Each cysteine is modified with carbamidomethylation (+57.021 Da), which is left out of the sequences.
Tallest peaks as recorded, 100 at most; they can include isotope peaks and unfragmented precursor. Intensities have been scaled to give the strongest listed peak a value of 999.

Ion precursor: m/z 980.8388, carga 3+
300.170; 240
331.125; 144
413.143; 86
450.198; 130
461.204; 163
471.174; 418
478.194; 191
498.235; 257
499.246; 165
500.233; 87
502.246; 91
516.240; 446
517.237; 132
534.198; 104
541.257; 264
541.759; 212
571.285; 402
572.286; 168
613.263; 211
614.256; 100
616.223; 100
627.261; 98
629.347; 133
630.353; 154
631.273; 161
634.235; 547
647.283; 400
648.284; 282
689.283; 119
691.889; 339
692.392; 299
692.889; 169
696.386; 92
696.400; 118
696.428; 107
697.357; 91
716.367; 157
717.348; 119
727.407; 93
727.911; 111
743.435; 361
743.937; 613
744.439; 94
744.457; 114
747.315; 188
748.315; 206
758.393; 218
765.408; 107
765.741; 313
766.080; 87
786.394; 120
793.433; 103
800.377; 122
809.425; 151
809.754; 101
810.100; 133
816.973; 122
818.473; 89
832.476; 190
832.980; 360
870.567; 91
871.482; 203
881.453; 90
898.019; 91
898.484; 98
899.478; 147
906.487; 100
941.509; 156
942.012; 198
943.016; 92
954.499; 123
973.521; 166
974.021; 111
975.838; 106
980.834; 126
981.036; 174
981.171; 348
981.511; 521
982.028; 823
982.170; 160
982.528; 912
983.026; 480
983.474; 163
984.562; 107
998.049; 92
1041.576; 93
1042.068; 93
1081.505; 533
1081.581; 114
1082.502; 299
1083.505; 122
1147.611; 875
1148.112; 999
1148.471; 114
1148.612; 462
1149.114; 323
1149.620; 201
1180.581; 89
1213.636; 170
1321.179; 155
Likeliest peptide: LWSEMPDSLSMPIAPTLSLLEGLHFR
Confidence in the match: 99%
Modified residues: none; Chemical formula: C134H210N32O38S2; Theoretical neutral mass: 2939.4925 Da; Mass error: +0.7 ppm; Bonds covered: 13 of 25; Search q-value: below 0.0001; Measured neutral mass: 2939.495 Da; Residues the ladder does not order: L1-W2, S3-E4, P6-D7, S10-M11, P12-I13, P15-S18, G22-R26
Peak labels: 300.170 [b(2)], 498.235 [b(4)-H2O], 500.233 [internal PDSLS], 516.240 [b(4)], 534.198 [internal WSEM], 629.347 [y(5)], 631.273 [internal PDSLSM], 647.283 [b(5)], 648.284 [b(5) isotope], 691.889 [y(12)++], 692.392 [y(12)++ isotope], 692.889 [y(12)++ 2nd isotope], 727.407 [y(13)++], 727.911 [y(13)++ isotope], 758.393 [y(6)], 832.476 [y(15)++], 832.980 [y(15)++ isotope], 871.482 [y(7)], 941.509 [y(17)++], 942.012 [y(17)++ isotope], 980.834 [parent+++], 981.171 [parent+++ isotope], 981.511 [parent+++ 2nd isotope], 984.562 [y(8)], 998.049 [y(18)++], 1041.576 [y(19)++], 1147.611 [y(21)++], 1148.112 [y(21)++ isotope], 1148.612 [y(21)++ 2nd isotope], 1149.114 [y(21)++ 3rd isotope], 1321.179 [y(24)++]

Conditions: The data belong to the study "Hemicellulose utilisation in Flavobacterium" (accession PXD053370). Species: Flavobacterium sp. F52. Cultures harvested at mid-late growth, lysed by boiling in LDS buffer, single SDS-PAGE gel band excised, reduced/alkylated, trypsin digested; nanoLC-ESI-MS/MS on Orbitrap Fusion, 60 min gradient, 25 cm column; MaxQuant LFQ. Sample details: strain: DSM2064 (UW101); material: whole cells; medium: minimal A medium with xyloglucan. The enzyme used for digestion was trypsin. For these measurements the instrument was Orbitrap Fusion.